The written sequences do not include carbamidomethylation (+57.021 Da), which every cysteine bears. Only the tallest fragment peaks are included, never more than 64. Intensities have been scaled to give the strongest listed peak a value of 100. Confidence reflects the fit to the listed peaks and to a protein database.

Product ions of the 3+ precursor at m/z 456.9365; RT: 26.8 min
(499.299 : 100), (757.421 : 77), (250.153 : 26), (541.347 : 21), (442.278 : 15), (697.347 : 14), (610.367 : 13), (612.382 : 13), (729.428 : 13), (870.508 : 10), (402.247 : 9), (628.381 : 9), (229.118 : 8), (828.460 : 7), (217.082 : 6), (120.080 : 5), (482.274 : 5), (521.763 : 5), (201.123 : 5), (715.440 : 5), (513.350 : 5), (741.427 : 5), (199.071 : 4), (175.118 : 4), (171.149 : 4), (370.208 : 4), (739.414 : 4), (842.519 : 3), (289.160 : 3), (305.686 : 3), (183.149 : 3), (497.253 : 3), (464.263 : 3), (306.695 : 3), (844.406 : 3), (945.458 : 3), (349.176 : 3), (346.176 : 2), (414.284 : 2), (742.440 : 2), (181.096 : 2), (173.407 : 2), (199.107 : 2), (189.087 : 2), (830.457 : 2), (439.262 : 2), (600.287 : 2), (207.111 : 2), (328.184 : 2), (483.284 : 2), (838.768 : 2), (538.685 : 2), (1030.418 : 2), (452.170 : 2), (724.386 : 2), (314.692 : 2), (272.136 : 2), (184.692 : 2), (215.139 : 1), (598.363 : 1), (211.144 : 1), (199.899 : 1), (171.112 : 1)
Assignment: RLTAVSELPLNR - 99%
Modifications: none
Elemental formula: C59H105N19O18
Monoisotopic mass: 1367.7885 Da
Error: -0.6 ppm
Share of listed intensity explained: 80%
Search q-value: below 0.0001
Observed mass: 1367.788 Da
Annotated peaks:
(499.299 : 100) "y4", (757.421 : 77) "b7", (250.153 : 26) "y4++", (541.347 : 21) "b5", (442.278 : 15) "b4", (697.347 : 14) "unknown", (610.367 : 13) "b6-H2O", (612.382 : 13) "y5", (729.428 : 13) "a7", (870.508 : 10) "b8", (402.247 : 9) "y3", (628.381 : 9) "b6", (229.118 : 8) "unknown", (828.460 : 7) "y7", (217.082 : 6) "SE internal", (120.080 : 5) "unknown", (482.274 : 5) "y4-NH3", (521.763 : 5) "unknown", (201.123 : 5) "unknown", (715.440 : 5) "unknown", (513.350 : 5) "a5", (741.427 : 5) "y6", (199.071 : 4) "SE-H2O internal", (175.118 : 4) "y1", (171.149 : 4) "unknown", (370.208 : 4) "b7-H2O++", (739.414 : 4) "b7-H2O", (842.519 : 3) "unknown", (289.160 : 3) "y2", (305.686 : 3) "b6-H2O++", (183.149 : 3) "LP-CO internal", (497.253 : 3) "unknown", (464.263 : 3) "y8++", (306.695 : 3) "y5++", (844.406 : 3) "unknown", (945.458 : 3) "unknown", (349.176 : 3) "unknown", (346.176 : 2) "unknown", (414.284 : 2) "a4", (742.440 : 2) "unknown", (181.096 : 2) "unknown", (173.407 : 2) "unknown", (199.107 : 2) "unknown", (189.087 : 2) "SE-CO internal", (830.457 : 2) "unknown", (439.262 : 2) "unknown", (600.287 : 2) "unknown", (207.111 : 2) "unknown", (328.184 : 2) "unknown", (483.284 : 2) "unknown", (838.768 : 2) "unknown", (538.685 : 2) "unknown", (1030.418 : 2) "unknown", (452.170 : 2) "unknown", (724.386 : 2) "unknown", (314.692 : 2) "b6++", (272.136 : 2) "y2-NH3", (184.692 : 2) "unknown", (215.139 : 1) "LT internal", (598.363 : 1) "unknown", (211.144 : 1) "LP internal", (199.899 : 1) "unknown", (171.112 : 1) "AV internal"

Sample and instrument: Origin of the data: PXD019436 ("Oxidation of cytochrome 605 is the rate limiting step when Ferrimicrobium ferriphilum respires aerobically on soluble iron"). The origin of the sample is Ferrimicrobium acidiphilum DSM 19497. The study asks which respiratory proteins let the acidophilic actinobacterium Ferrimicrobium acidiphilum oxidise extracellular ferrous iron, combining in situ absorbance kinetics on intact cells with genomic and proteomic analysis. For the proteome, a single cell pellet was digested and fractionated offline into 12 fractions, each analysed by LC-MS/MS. Conditions of this sample: strain: DSM 19497; material: cells. enzyme=trypsin. Spectra were recorded on Orbitrap Fusion using HCD fragmentation.